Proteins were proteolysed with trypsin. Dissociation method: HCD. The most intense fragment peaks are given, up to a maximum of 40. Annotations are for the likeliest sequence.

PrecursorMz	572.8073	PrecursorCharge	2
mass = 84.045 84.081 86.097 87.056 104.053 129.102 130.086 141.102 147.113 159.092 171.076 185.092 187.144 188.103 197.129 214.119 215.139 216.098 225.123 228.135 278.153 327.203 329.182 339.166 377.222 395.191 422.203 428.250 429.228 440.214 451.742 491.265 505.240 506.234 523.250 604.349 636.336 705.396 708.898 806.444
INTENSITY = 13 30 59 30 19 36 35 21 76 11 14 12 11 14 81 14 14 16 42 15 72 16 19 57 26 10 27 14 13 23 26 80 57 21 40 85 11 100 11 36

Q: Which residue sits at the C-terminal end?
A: K, lysine.

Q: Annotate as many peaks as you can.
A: 84.045 is a1, 84.081 is Imm-K-NH3, 86.097 is Imm-L/I, 87.056 is Imm-N, 104.053 is Imm-M, 129.102 is y1-H2O, 130.086 is y1-NH3, 147.113 is y1, 187.144 is internal-TI-CO, 188.103 is internal-NT-CO, 197.129 is a2, 214.119 is internal-NV, 215.139 is internal-TI, 216.098 is internal-NT, 225.123 is b2, 228.135 is internal-LN, 278.153 is y2, 327.203 is internal-INV, 329.182 is internal-LNT, 339.166 is b3, 377.222 is y3, 422.203 is b4-H2O, 428.250 is internal-TINV, 440.214 is b4, 451.742 is y8-H2O++, 491.265 is y4, 523.250 is b5-H2O, 604.349 is y5, 636.336 is b6-H2O, 705.396 is y6, 806.444 is y7

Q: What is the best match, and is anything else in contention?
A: [Gln->pyro-Glu]-QLNTTINVMK (confidence 0.99)